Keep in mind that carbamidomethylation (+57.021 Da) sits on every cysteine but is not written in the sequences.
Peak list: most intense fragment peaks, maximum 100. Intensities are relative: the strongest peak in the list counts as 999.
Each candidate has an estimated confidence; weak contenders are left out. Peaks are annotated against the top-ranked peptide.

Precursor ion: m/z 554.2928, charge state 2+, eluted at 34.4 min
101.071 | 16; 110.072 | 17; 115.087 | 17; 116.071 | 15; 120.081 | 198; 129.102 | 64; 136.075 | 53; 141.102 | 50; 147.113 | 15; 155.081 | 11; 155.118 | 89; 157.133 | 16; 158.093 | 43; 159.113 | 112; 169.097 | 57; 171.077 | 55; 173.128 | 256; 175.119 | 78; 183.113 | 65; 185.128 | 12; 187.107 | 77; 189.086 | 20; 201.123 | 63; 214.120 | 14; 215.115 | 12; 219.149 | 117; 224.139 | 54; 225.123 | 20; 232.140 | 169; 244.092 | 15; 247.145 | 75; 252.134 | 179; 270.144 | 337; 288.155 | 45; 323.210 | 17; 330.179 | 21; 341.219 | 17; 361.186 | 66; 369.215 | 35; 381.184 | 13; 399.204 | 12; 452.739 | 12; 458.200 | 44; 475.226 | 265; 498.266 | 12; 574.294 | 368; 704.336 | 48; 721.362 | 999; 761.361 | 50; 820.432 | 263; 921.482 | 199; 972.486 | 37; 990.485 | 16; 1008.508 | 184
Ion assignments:
- y6, 721.362
- y5, 574.294
- b3-18, 270.144
- y4, 475.226
- y7, 820.432
- internal-TV-28, 173.128
- y8, 921.482
- Imm-F, 120.081
- y9, 1008.508
- y2, 232.140
- internal-VF-28, 219.149
- a2, 159.113
- y1, 175.119
- b2, 187.107
- internal-VF, 247.145
- y3, 361.186
- internal-TV-18, 183.113
- internal-TV, 201.123
- b2-18, 169.097
- internal-ST-18, 171.077
- y6-17, 704.336
- b3, 288.155
- y4-17, 458.200
- y1-17, 158.093
- b4-18, 369.215
- internal-ST, 189.086
- internal-NE, 244.092
- internal-VN, 214.120
- y2-17, 215.115
Proposed peptide: VSTVFVNEGR (secure)
Elemental formula: C48H78N14O16
Monoisotopic mass: 1106.5720 Da
Precursor error: -0.9 ppm
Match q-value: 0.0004
Measured neutral mass: 1106.571 Da

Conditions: Enzyme used for proteolysis: trypsin. Acquisition: HCD on Q Exactive HF.